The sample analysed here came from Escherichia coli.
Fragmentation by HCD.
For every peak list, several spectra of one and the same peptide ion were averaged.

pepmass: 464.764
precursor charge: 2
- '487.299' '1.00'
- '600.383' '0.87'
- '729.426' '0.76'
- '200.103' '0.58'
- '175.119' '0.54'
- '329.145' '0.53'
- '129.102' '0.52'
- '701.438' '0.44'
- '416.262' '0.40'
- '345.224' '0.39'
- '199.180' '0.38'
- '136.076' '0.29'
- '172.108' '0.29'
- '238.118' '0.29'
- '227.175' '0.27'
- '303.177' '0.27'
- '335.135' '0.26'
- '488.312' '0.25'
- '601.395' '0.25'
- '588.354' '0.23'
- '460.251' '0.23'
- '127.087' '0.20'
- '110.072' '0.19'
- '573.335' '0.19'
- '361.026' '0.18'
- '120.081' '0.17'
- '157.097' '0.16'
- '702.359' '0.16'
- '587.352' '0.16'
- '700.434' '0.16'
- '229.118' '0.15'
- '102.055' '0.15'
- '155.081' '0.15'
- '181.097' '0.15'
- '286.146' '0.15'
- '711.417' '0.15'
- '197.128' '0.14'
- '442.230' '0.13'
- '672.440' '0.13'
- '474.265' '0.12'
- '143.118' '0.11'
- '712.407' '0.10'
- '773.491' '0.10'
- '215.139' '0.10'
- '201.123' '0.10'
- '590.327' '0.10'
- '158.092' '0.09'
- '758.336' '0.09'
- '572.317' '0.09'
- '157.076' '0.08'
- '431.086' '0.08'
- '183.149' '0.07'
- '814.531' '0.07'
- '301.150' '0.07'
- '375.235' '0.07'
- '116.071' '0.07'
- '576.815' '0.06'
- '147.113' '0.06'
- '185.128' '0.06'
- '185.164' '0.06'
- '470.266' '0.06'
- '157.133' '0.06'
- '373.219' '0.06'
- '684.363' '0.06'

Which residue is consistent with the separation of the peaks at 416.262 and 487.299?
Observed difference: 71.037. Matching residue: alanine (A). Residue mass: 71.037.

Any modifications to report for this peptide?
Yes, namely carbamylation on the N-terminus.

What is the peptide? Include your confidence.
- (carb)-GVELAIQR (99%)

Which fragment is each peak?
immonium E 102.055 | int. LA-CO 157.133 | y1-NH3 158.092 | a2 172.108 | y1 175.119 | int. LA 185.128 | b2 200.103 | int. VE-CO 201.123 | int. VE 229.118 | a3 301.150 | y2 303.177 | b3 329.145 | y3 416.262 | b4 442.230 | y4 487.299 | y5 600.383 | y5 M+1 601.395 | y6-H2O 711.417 | y6 729.426

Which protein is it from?
Mannonate dehydratase (uxuA, P24215), residues 382 to 389.

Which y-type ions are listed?
y1, y2, y3, y4, y5 and y6.

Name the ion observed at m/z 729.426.
Identity of m/z 729.426: y6 - the last 6 residues (ELAIQR), charge 1+.